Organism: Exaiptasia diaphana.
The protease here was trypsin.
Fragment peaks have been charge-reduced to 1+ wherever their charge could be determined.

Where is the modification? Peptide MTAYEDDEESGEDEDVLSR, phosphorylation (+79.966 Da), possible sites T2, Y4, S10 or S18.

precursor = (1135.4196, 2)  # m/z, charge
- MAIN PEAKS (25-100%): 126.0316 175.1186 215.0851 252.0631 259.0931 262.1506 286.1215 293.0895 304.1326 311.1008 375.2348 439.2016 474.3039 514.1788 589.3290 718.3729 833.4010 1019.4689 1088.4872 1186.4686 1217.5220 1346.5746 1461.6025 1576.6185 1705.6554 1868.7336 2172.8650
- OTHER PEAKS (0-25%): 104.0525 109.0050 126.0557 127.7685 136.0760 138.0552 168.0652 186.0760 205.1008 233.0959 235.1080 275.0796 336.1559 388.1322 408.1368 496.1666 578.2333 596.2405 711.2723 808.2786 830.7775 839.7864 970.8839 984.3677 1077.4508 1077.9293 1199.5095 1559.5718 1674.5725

The modification resides on S10; written in full, MTAYEDDEES(+79.97)GEDEDVLSR. Localization to S10 is in line with b5 at 596.2405, y10 at 1186.4686 and y13 at 1559.5718; localization to Y4 is not. The signal assigned to b2 at 233.0959, b3 at 304.1326 and y10 at 1186.4686 is compatible with S10 and not with T2. There is a fit between y2 at 262.1506, y3 at 375.2348 and y9 at 1019.4689 and S10, and none between y2 at 262.1506, y3 at 375.2348 and y9 at 1019.4689 and S18.

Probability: 0.99
Peak annotations: 104.0525 [imm(M)] | 136.0760 [imm(Y)] | 175.1186 [y1] | 205.1008 [a2] | 215.0851 [b2-H2O] | 233.0959 [b2] | 235.1080 [int(AY)] | 259.0931 [int(EE)] | 262.1506 [y2] | 286.1215 [b3-H2O] | 304.1326 [b3] | 336.1559 [int(TAY)] | 375.2348 [y3] | 408.1368 [int(YED)] | 474.3039 [y4] | 578.2333 [b5-H2O] | 589.3290 [y5] | 596.2405 [b5] | 711.2723 [b6] | 718.3729 [y6] | 808.2786 [b7-H2O] | 833.4010 [y7] | 1019.4689 [y9] | 1088.4872 [y10-H3PO4] | 1186.4686 [y10] | 1217.5220 [y11-H3PO4] | 1346.5746 [y12-H3PO4] | 1461.6025 [y13-H3PO4] | 1559.5718 [y13] | 1576.6185 [y14-H3PO4] | 1705.6554 [y15-H3PO4] | 1868.7336 [y16-H3PO4]